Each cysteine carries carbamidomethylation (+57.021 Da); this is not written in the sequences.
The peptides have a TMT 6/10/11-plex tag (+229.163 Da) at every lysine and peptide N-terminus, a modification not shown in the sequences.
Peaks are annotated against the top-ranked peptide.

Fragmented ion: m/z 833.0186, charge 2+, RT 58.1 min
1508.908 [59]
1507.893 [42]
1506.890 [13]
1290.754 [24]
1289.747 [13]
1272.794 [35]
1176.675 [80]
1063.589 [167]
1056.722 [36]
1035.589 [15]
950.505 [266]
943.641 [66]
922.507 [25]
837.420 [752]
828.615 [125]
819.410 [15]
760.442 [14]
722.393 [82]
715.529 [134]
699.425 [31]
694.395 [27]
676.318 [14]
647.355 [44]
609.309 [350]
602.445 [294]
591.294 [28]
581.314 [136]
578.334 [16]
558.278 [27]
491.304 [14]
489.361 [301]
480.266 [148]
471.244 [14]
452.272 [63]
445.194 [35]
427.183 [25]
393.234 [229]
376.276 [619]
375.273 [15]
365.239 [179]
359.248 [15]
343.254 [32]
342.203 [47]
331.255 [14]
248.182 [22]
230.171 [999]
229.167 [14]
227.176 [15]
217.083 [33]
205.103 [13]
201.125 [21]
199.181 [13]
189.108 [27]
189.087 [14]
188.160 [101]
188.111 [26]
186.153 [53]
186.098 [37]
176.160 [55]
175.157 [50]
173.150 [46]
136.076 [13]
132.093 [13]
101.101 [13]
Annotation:
- y1, 376.276
- y2, 489.361
- y3, 602.445
- y4, 715.529
- y5, 828.615
- y6, 943.641
- y7, 1056.722
- y9, 1272.794
- b1, 393.234
- b2, 480.266
- b3, 609.309
- b4, 722.393
- b5, 837.420
- b6, 950.505
- b7, 1063.589
- b8, 1176.675
- b9, 1289.747
- y1-NH3, 359.248
- b3-H2O, 591.294
- b5-H2O, 819.410
- a1, 365.239
- a2, 452.272
- a3, 581.314
- a4, 694.395
- a6, 922.507
- a7, 1035.589
- internal SE-CO, 189.087
- internal II-CO, 199.181
- internal SE, 217.083
- internal II, 227.176
- internal IDI, 342.203
- internal SEID, 445.194
- internal EIDI, 471.244
- immonium Y, 136.076
- whole tag, 230.171
What it could be: {"YSEIDIILLK": 0.99}
PTMs: only the fixed ones
Monoisotopic mass: 1664.0166 Da
Precursor mass error: +3.6 ppm
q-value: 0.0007
Protein: Transportin-2 (Tnpo2, Q99LG2)

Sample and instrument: The material is from Mus musculus. Sample conditions: strain: C57BL/6 background; material: tibialis anterior muscle; health: mixed: healthy and Duchenne muscular dystrophy models; time: 80 weeks of age; multiplexed genotypes: wild type, mdx, mdx52 (3 mice each); fraction: IEF fraction 41. Protease for the digest: trypsin. Spectra were recorded on Q Exactive using HCD fragmentation.